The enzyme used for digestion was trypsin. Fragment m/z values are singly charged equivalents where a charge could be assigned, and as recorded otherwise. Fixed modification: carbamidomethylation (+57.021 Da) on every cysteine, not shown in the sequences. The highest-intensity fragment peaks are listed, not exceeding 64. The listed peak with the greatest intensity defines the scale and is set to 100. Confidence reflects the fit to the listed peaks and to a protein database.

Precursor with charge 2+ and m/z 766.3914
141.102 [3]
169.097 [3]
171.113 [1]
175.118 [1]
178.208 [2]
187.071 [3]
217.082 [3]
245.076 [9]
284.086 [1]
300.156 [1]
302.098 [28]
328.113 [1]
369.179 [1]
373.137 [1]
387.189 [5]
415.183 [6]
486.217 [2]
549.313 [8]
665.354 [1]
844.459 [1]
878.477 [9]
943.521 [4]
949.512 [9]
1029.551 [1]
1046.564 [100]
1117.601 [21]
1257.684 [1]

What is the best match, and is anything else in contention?
DEGLAPAITDNFLR - 0.99

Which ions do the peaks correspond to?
{"int. AP-CO": 141.102, "int. AP": 169.097, "int. GL": 171.113, "y1": 175.118, "int. EG": 187.071, "a2": 217.082, "b2": 245.076, "b3-H2O": 284.086, "int. EGL": 300.156, "b3": 302.098, "a4": 387.189, "b4": 415.183, "b5": 486.217, "y4": 549.313, "y7": 878.477, "y8": 949.512, "y9": 1046.564, "y10": 1117.601}

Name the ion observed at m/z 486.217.
The identity of the m/z 486.217 peak is b5: the first 5 residues (DEGLA), charge 1+.

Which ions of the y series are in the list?
y1, y4, y7, y8, y9 and y10.

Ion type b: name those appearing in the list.
b2, b3, b4 and b5.